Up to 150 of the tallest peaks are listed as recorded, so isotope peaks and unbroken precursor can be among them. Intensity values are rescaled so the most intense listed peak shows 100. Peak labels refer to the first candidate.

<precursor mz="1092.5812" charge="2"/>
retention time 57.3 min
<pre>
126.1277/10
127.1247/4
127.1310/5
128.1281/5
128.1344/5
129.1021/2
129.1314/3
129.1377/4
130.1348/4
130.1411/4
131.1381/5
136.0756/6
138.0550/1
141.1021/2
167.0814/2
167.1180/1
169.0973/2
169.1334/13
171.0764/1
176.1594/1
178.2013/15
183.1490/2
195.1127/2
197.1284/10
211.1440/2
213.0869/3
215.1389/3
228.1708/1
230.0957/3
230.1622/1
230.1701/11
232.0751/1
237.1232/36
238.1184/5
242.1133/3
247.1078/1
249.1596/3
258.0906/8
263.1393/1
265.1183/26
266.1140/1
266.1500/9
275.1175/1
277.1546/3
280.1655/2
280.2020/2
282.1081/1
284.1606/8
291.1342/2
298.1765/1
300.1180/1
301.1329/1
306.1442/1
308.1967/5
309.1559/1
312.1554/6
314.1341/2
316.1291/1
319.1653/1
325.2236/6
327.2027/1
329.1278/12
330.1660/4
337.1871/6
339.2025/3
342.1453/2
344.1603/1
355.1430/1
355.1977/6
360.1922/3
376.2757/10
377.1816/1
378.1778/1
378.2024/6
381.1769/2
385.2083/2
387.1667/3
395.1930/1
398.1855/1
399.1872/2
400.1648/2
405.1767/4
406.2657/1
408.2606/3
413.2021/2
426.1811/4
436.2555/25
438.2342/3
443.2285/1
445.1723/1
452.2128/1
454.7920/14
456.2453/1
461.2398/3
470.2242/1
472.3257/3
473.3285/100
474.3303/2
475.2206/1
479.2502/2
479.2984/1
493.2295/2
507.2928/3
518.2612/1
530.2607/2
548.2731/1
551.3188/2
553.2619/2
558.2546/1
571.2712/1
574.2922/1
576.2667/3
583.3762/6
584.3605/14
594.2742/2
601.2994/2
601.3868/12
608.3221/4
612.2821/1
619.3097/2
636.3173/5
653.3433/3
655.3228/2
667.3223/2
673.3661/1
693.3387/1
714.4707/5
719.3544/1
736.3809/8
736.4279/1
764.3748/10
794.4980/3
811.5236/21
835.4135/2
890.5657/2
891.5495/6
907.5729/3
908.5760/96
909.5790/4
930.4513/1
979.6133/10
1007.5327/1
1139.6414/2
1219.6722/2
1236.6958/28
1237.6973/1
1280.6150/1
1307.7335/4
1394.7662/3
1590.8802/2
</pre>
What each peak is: 376.2757 is y1 +K[TMT6plex]; 473.3285 is y2 +P; 601.3868 is y3 +Q; 714.4707 is y4 +L; 811.5236 is y5 +P; 908.5760 is y6 +P; 979.6133 is y7 +A; 1139.6414 is y8 +C[Carbamidomethyl]; 1236.6958 is y9 +P; 1307.7335 is y10 +A; 1394.7662 is y11 +S; 1590.8802 is y13 +PV; 265.1183 is b2 +TY; 378.2024 is b3 +I; 479.2502 is b4 +T; 594.2742 is b5 +D; 583.3762 is y3-H2O; 584.3605 is y3-NH3; 794.4980 is y5-NH3; 891.5495 is y6-NH3; 1219.6722 is y9-NH3; 247.1078 is b2-H2O; 360.1922 is b3-H2O; 461.2398 is b4-H2O; 576.2667 is b5-H2O; 930.4513 is b9-H2O; 237.1232 is a2; 141.1021 is AP-CO internal; 167.1180 is PP-CO internal; 169.0973 is AP internal; 169.1334 is PV-CO internal; 183.1490 is PL-CO internal; 195.1127 is PP internal; 197.1284 is PV internal; 211.1440 is PL internal; 213.0869 is DP internal; 215.1389 is IT internal; 230.0957 is PC[Carbamidomethyl]-CO internal; 232.0751 is C[Carbamidomethyl]A internal; 249.1596 is YI-CO internal; 258.0906 is PC[Carbamidomethyl] internal; 266.1500 is APP internal; 277.1546 is YI internal; 284.1606 is PVS internal; 308.1967 is PPL internal; 312.1554 is DPV internal; 314.1341 is TDP internal; 329.1278 is APC[Carbamidomethyl] internal; 330.1660 is ITD internal; 339.2025 is PLQ internal; 355.1977 is PVSA internal; 399.1872 is DPVS internal; 400.1648 is APC[Carbamidomethyl]A internal; 413.2021 is TDPV internal; 426.1811 is PC[Carbamidomethyl]AP internal; 436.2555 is PPLQ internal; 493.2295 is YITD internal; 612.2821 is PVSAPC[Carbamidomethyl] internal; 636.3173 is PC[Carbamidomethyl]APPL internal; 136.0756 is Y immonium; 230.1701 is whole tag; 126.1277 is reporter; 127.1247 is reporter; 127.1310 is reporter; 128.1281 is reporter; 128.1344 is reporter; 129.1314 is reporter; 129.1377 is reporter; 130.1348 is reporter; 130.1411 is reporter; 131.1381 is reporter; 474.3303 is y2 isotope; 909.5790 is y6 isotope; 1237.6973 is y9 isotope
Proposed peptide: TYITDPVSAPC[Carbamidomethyl]APPLQPK[TMT6plex]
Match confidence: 99%
Alternative assignments: none
Formula: C96[13C]4H159N22[15N]O29S | Calculated mass: 2183.1499 Da | Error: -1.0 ppm | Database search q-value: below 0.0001 | Organism: Mus musculus

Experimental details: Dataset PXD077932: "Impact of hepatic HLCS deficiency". Source organism: Mus musculus. The sample: run type: fraction series; material: liver; genotype: Hlcs floxed; time: 24 h fasted; tmt mix: eGFP-injected control and iCre-injected Hlcs liver knockout; fraction: 15. The digest was prepared with trypsin. Fragmentation was carried out by HCD, with Orbitrap Fusion Lumos as the instrument.